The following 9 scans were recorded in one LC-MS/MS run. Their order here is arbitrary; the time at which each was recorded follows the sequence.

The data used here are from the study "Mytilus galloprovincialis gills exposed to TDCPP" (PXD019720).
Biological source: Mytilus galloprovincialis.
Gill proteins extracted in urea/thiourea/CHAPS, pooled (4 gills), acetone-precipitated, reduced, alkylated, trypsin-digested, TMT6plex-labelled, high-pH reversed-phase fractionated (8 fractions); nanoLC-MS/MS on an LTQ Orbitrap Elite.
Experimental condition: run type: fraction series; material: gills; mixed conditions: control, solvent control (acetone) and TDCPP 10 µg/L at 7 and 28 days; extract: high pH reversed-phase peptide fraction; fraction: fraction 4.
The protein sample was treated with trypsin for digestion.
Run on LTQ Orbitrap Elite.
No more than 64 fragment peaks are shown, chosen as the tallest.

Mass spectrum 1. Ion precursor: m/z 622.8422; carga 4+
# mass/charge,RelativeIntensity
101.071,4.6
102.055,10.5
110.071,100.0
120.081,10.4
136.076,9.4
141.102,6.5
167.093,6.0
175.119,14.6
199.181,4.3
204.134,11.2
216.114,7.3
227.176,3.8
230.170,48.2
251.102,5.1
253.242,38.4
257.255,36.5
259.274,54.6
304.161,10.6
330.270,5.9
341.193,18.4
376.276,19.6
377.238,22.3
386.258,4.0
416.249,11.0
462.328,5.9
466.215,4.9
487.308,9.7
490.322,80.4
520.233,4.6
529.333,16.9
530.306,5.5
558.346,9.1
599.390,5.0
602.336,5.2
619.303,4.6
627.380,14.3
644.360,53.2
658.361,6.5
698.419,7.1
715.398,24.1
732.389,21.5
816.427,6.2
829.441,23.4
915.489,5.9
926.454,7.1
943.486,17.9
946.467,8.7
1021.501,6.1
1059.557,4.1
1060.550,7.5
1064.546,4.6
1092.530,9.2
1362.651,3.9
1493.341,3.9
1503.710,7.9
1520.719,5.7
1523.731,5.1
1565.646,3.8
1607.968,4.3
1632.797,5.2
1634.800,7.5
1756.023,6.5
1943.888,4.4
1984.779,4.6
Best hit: [+229.1629]-FLHALGATDK[+229.1629]EDIVSEER (0.99)
Marked peaks:
102.055 E immonium
110.071 H immonium
120.081 F immonium
175.119 y(1)
230.170 cleaved tag
304.161 y(2)
377.238 b(1)
462.328 a(2)
490.322 b(2)
520.233 y(4)
599.390 a(3)
602.336 int. DK[+229.1629]E
619.303 y(5)
627.380 b(3)
658.361 y(9)-H2O²⁺
698.419 b(4)
732.389 y(6)
Eluted at 125.4 min

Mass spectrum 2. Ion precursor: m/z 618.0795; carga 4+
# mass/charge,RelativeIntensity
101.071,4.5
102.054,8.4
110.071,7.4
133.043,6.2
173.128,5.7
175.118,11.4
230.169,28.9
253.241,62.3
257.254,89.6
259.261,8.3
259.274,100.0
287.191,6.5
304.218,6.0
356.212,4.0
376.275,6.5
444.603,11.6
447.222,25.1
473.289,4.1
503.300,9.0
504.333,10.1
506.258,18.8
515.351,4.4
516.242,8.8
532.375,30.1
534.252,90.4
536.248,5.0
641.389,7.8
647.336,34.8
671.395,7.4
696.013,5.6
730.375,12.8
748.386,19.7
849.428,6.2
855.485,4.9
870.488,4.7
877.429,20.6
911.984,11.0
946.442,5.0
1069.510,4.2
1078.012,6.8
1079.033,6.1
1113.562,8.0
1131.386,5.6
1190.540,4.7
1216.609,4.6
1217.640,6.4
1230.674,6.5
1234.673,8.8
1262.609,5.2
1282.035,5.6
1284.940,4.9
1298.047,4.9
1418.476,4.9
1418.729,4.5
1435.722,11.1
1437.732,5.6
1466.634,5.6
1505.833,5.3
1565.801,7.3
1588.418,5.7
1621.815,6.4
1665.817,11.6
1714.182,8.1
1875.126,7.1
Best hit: [+229.1629]-GC[+57.0215]SITESNSGQDK[+229.1629]DK[+229.1629]R (0.99)
Marked peaks:
101.071 Q immonium
102.054 E immonium
133.043 C(cam) immonium
175.118 y(1)
230.169 cleaved tag
287.191 b(1)
447.222 b(2)
506.258 a(3)
515.351 y(2)-NH3
516.242 b(3)-H2O
532.375 y(2)
534.252 b(3)
647.336 b(4)
730.375 b(5)-H2O
748.386 b(5)
849.428 a(6)
877.429 b(6)
911.984 y(12)²⁺
946.442 b(7)-H2O
1505.833 y(9)
Eluted at 47.7 min

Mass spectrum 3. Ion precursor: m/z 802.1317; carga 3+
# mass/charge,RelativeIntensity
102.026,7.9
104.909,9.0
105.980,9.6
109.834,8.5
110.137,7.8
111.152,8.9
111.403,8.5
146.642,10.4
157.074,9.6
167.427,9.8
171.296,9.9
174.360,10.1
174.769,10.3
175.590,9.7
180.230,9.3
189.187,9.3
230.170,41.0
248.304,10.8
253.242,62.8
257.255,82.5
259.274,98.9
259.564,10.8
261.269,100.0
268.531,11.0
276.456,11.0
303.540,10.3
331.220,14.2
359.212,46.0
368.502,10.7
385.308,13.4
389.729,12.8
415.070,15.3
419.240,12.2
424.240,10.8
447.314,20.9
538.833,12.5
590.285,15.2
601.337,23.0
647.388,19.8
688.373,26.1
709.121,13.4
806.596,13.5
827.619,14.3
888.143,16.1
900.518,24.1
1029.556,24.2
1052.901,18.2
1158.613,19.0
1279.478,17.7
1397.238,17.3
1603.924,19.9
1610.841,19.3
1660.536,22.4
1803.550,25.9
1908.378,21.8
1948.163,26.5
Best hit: [+229.1629]-EIESIVEELK[+229.1629]EAEAK[+229.1629] (0.99)
Marked peaks:
230.170 cleaved tag
331.220 a(1)
359.212 b(1)
447.314 y(2)
601.337 b(3)
647.388 y(4)
688.373 b(4)
900.518 b(6)
1029.556 b(7)
1158.613 b(8)
1603.924 y(10)
Eluted at 194.0 min

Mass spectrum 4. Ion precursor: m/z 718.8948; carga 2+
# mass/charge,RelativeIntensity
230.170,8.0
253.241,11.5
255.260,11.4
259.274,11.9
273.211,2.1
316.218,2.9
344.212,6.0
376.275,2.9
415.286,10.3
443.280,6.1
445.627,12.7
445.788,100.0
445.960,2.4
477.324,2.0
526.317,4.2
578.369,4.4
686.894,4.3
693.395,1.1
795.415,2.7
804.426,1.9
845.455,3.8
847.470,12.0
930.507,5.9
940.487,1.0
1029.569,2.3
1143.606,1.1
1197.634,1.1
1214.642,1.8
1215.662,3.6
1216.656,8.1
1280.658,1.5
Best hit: [+229.1629]-NVM[+15.9949]PGDTTK[+229.1629] (0.99)
Marked peaks:
230.170 cleaved tag
316.218 a(1)
344.212 b(1)
376.275 y(1)
415.286 a(2)
443.280 b(2)
477.324 y(2)
526.317 b(3)-CH4SO
578.369 y(3)
686.894 precursor-CH4SO²⁺
693.395 y(4)
795.415 b(6)-CH4SO
847.470 y(6)
930.507 y(7)-CH4SO
1029.569 y(8)-CH4SO
Eluted at 56.9 min

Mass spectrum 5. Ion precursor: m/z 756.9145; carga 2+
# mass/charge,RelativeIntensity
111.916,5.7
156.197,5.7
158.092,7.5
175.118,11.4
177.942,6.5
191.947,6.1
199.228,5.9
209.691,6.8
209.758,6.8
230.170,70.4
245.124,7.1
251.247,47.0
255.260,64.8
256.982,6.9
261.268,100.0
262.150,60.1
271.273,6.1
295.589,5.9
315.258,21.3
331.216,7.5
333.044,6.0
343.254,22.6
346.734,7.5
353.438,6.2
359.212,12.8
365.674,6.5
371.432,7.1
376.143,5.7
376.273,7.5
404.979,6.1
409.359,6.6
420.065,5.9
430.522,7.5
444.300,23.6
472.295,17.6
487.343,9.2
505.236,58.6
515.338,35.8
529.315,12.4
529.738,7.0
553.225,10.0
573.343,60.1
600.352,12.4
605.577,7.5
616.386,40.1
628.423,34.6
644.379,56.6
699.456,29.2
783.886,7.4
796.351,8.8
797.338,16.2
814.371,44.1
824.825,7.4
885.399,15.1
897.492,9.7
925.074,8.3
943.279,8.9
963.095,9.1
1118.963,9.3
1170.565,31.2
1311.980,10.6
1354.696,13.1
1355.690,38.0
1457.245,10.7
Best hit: [+229.1629]-ITALAPPDGADSR (0.99)
Marked peaks:
158.092 y(1)-NH3
175.118 y(1)
230.170 cleaved tag
245.124 y(2)-NH3
262.150 y(2)
315.258 a(1)
343.254 b(1)
444.300 b(2)
487.343 a(3)
505.236 y(5)
515.338 b(3)
553.225 int. PPDGAD
628.423 b(4)
699.456 b(5)
796.351 y(8)-H2O
797.338 y(8)-NH3
814.371 y(8)
885.399 y(9)
1170.565 y(12)
Eluted at 109.6 min

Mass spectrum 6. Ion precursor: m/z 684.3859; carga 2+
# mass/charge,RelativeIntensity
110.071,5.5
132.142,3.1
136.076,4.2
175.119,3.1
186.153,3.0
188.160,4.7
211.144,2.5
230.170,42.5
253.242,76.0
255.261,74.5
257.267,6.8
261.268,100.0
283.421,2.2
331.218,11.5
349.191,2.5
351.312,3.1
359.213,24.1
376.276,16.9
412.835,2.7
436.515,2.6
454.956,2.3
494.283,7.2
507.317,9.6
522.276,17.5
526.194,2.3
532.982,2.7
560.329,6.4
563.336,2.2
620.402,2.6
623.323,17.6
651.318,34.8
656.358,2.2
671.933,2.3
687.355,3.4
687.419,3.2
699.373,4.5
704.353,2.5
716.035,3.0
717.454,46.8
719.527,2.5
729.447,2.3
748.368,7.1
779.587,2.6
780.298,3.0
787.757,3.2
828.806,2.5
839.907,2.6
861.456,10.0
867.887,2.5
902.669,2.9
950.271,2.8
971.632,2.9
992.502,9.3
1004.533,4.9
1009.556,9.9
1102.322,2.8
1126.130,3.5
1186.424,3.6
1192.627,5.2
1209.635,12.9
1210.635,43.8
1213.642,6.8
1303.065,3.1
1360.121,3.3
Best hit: [+229.1629]-EYEPLMK[+229.1629] (0.99)
Marked peaks:
136.076 Y immonium
230.170 cleaved tag
331.218 a(1)
359.213 b(1)
376.276 y(1)
494.283 a(2)
507.317 y(2)
522.276 b(2)
620.402 y(3)
623.323 a(3)
651.318 b(3)
717.454 y(4)
748.368 b(4)
861.456 b(5)
992.502 b(6)
1009.556 y(6)
Eluted at 110.1 min

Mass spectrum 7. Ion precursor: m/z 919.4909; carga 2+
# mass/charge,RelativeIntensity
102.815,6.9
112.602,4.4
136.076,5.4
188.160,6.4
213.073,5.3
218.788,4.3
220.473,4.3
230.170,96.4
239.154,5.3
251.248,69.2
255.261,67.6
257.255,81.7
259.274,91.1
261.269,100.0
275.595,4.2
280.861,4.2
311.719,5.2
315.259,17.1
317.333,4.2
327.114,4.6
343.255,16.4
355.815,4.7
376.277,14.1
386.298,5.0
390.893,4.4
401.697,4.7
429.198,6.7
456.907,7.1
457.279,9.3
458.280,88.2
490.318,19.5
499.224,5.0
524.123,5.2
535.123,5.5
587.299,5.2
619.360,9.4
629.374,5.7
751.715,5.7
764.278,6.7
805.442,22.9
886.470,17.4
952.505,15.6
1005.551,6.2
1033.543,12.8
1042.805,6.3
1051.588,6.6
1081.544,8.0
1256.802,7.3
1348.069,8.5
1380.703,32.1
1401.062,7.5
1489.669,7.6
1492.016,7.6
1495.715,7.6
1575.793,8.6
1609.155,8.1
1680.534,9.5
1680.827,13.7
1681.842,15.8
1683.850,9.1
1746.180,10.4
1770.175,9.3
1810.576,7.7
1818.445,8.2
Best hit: [+229.1629]-LDPTTEFWENK[+229.1629] (0.99)
Marked peaks:
230.170 cleaved tag
315.259 a(1)
343.255 b(1)
376.277 y(1)
429.198 int. PTTE
458.280 b(2)
490.318 y(2)
619.360 y(3)
805.442 y(4)
886.470 b(6)
952.505 y(5)
1005.551 a(7)
1033.543 b(7)
1081.544 y(6)
1380.703 y(9)
1495.715 y(10)
Eluted at 163.9 min

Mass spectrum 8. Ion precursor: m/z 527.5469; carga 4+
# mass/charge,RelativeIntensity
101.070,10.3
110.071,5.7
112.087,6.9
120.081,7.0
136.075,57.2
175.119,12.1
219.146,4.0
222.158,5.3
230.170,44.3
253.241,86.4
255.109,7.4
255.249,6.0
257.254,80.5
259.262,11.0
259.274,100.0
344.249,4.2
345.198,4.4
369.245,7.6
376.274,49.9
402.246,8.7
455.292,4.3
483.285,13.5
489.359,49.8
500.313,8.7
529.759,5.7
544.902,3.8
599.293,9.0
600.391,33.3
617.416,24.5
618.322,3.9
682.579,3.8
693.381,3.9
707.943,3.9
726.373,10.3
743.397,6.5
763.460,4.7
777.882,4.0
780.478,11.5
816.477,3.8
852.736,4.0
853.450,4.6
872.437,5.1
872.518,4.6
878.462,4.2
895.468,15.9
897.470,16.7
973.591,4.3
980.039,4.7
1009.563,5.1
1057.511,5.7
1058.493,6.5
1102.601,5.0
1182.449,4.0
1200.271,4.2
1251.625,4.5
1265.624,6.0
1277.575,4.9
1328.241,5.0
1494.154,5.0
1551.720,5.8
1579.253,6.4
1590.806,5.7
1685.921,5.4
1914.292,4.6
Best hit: [+229.1629]-RNQDEADRLYQLK[+229.1629] (0.99)
Marked peaks:
101.070 Q immonium
112.087 R-NH3 immonium
136.075 Y immonium
230.170 cleaved tag
376.274 y(1)
483.285 b(2)-NH3
489.359 y(2)
500.313 b(2)
529.759 b(7)²⁺
599.293 b(8)-NH3²⁺
600.391 y(3)-NH3
617.416 y(3)
726.373 b(4)-NH3
743.397 b(4)
763.460 y(4)-NH3
780.478 y(4)
872.437 b(5)
1058.493 b(7)
1590.806 y(11)-NH3
Eluted at 84.5 min

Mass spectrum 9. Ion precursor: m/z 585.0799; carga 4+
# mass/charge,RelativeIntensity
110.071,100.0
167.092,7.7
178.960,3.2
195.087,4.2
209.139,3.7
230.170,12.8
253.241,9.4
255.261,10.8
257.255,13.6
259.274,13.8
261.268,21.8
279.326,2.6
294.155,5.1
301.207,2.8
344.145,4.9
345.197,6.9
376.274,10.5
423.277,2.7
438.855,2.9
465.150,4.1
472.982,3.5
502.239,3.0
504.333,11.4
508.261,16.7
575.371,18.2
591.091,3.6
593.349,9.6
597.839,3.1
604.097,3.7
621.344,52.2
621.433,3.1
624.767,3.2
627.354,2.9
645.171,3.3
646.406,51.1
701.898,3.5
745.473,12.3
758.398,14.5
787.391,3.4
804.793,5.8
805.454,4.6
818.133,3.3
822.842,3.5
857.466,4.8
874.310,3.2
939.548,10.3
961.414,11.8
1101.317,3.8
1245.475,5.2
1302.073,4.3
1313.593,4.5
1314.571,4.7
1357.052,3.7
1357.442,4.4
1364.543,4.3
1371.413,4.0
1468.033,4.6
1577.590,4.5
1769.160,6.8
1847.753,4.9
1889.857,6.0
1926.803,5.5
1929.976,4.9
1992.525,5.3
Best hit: [+229.1629]-DYIHVEDLAIGHVAAQK[+229.1629] (0.99)
Marked peaks:
110.071 H immonium
167.092 int. GH-CO
195.087 int. GH
230.170 cleaved tag
294.155 int. GHV
344.145 int. VED
345.197 b(1)
376.274 y(1)
504.333 y(2)
508.261 b(2)
575.371 y(3)
593.349 a(3)
621.344 b(3)
646.406 y(4)
745.473 y(5)
758.398 b(4)
857.466 b(5)
939.548 y(7)
Eluted at 131.5 min